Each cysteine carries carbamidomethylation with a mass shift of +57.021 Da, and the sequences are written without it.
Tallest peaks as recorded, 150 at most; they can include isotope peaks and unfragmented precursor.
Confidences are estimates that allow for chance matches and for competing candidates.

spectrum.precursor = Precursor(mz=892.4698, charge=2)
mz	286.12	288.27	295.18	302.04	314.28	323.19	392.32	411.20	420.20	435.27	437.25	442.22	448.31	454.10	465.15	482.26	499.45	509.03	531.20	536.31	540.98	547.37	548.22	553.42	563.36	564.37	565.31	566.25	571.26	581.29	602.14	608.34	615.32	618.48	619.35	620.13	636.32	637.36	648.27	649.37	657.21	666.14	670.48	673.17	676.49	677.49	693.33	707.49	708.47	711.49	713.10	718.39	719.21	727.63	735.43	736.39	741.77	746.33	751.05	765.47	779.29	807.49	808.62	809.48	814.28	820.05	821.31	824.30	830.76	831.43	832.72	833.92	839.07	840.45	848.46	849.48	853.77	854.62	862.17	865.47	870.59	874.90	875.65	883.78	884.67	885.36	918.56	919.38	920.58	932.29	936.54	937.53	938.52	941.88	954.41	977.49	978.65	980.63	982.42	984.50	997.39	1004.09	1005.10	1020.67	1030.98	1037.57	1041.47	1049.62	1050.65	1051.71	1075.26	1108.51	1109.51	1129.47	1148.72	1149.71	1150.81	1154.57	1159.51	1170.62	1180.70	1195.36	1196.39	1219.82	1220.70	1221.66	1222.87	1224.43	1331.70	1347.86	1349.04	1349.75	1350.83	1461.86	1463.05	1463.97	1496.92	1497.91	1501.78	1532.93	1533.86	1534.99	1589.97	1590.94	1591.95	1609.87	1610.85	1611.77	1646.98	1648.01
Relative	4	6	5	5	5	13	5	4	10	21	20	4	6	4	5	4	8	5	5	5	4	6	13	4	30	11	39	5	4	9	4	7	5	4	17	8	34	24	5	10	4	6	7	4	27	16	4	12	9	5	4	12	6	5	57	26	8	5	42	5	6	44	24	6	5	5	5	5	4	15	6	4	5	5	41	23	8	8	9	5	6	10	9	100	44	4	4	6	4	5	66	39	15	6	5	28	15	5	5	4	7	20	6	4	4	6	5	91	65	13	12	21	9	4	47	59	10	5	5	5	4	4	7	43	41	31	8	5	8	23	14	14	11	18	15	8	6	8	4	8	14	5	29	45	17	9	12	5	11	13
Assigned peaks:
288.27 y2 +IR
435.27 y3 +F
563.36 y4 +Q
676.49 y5 +L
807.49 y6 +M
936.54 y7 +E
1049.62 y8 +I
1148.72 y9 +V
1219.82 y10 +A
1347.86 y11 +Q
1461.86 y12 +N
1532.93 y13 +A
1589.97 y14 +G
1646.98 y15 +G
323.19 b4
437.25 b5 +N
565.31 b6 +Q
636.32 b7 +A
735.43 b8 +V
848.46 b9 +I
977.49 b10 +E
1108.51 b11 +M
1349.75 b13 +LQ
1496.92 b14 +F
1609.87 b15 +I
918.56 y7-18
420.20 b5-17
547.37 b6-18
548.22 b6-17
619.35 b7-17
718.39 b8-17
831.43 b9-17
1331.70 b13-18
295.18 a4
608.34 a7
883.78 precursor-18^2
564.37 y4 M+1
566.25 b6 M+1
719.21 b8-17 M+1
736.39 b8 M+1
808.62 y6 M+1
849.48 b9 M+1
937.53 y7 M+1
978.65 b10 M+1
1050.65 y8 M+1
1109.51 b11 M+1
1220.70 y10 M+1
1349.04 y11 M+1
1350.83 b13 M+1
1463.05 y12 M+1
1648.01 y15 M+1
Candidate: HGGANQAVIEMLQFIR (prob. 0.99)
Calculated mass: 1782.9199 Da; Bond coverage: 15 of 15; Species: Cutibacterium granulosum; Residues whose order the peaks leave open: none

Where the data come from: The biological source of the sample is Cutibacterium granulosum DSM 20700. Digestion protease: trypsin. MS instrument: Orbitrap Fusion Lumos | fragmentation: CID. Expect fragment mass errors of up to 0.5 m/z.